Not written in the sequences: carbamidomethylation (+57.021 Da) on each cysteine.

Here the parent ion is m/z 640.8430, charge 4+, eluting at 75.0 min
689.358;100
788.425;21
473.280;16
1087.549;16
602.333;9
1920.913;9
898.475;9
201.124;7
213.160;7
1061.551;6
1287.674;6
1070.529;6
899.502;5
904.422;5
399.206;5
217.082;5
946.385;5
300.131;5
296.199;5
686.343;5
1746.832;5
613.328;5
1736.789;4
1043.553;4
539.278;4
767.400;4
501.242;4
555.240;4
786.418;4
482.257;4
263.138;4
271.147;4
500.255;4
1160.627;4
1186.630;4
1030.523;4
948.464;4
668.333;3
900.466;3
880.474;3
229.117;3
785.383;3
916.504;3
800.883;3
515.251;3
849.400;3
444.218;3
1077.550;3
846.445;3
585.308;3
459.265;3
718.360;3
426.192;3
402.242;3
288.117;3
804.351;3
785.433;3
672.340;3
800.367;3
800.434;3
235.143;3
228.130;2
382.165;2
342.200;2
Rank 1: LVSEAGVELYVITVGNQVSEANLR (firm)
Modifications: none
Molecular formula: C112H186N30O38
Theoretical neutral mass: 2559.3544 Da
Mass error: -4.5 ppm
Backbone bonds with an ion: 13 of 23
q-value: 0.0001
Order taken from the database: L1-V2, S3-L9, N16-Q17, N22-R24
Ions assigned: 402.242 [y3] | 473.280 [y4] | 602.333 [y5] | 689.358 [y6] | 788.425 [y7] | 1030.523 [y9] | 1087.549 [y10] | 1186.630 [y11] | 1287.674 [y12] | 213.160 [b2] | 898.475 [b9] | 1061.551 [b10] | 1160.627 [b11] | 585.308 [y5-17] | 672.340 [y6-17] | 1070.529 [y10-17] | 482.257 [b5-18] | 539.278 [b6-18] | 767.400 [b8-18] | 880.474 [b9-18] | 1043.553 [b10-18] | 201.124 [internal TV] | 217.082 [internal SE] | 229.117 [internal VE] | 235.143 [internal YV-28] | 263.138 [internal YV] | 288.117 [internal SEA] | 300.131 [internal GNQ] | 342.200 [internal VEL]

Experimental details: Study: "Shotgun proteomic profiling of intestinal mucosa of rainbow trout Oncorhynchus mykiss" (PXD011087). Source species: Oncorhynchus mykiss. Recorded for this sample: material: posterior intestinal mucosa; treatment: mock exposure (sterile tryptic soya broth); time: 3 days post exposure; extract: FASP tryptic digest. The sample was digested using trypsin. For these measurements the instrument was TripleTOF 5600.